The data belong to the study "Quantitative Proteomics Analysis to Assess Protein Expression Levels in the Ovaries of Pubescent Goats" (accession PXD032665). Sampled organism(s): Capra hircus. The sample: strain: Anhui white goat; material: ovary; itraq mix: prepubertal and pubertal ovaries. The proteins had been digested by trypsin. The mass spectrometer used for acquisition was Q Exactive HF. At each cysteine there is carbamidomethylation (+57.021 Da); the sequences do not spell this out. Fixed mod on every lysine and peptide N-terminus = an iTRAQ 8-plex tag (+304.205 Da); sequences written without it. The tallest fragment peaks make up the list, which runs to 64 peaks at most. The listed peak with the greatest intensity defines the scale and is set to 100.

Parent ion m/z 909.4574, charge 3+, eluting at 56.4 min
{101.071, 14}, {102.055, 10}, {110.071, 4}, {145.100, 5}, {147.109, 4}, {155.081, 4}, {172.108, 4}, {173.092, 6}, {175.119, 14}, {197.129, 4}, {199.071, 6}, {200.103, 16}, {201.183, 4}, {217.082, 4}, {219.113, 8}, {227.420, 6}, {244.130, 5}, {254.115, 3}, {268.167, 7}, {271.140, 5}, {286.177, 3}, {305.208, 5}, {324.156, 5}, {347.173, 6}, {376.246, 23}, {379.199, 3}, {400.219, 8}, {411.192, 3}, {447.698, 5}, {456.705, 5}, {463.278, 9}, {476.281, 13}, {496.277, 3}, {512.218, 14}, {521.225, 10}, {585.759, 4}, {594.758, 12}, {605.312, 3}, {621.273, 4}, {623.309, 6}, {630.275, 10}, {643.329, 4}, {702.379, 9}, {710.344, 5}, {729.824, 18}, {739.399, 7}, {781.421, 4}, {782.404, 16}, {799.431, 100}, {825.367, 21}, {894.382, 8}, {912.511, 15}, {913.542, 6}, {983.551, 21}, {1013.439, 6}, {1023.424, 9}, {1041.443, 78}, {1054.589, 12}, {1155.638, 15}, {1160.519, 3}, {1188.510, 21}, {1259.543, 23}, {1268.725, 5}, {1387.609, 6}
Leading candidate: ASCSDSEFAQALTAALPPESLTR
Match probability: 99%
Not ruled out: none close
Modified residues: only the fixed ones
Molecular formula: C109[13C]7H188N31[15N]O41S
Monoisotopic mass: 2725.3536 Da
Precursor mass error: -1.2 ppm
Matched intensity: 78%
Backbone bonds with an ion: 18 of 22
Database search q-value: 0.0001
Observed mass: 2725.350 Da
Stretches of unproven order: S6-E7, P18-E19, S20-T22
Ion assignments:
  175.119 y1
  476.281 y4
  702.379 y6
  799.431 y7
  400.219 y7++
  912.511 y8
  983.551 y9
  1054.589 y10
  1155.638 y11
  1268.725 y12
  376.246 b1
  463.278 b2
  623.309 b3
  710.344 b4
  825.367 b5
  1041.443 b7
  1188.510 b8
  1259.543 b9
  1387.609 b10
  781.421 y7-H2O
  782.404 y7-NH3
  894.382 b6-H2O
  1023.424 b7-H2O
  1160.519 a8
  155.081 TA-H2O internal
  172.108 AQ-CO internal
  173.092 TA internal
  199.071 SE-H2O internal
  200.103 AQ internal
  217.082 SE internal
  219.113 FA internal
  244.130 TAA internal
  268.167 ALT-H2O internal
  271.140 AQA internal
  286.177 ALT internal
  324.156 PPE internal
  347.173 FAQ internal
  101.071 immonium Q
  102.055 immonium E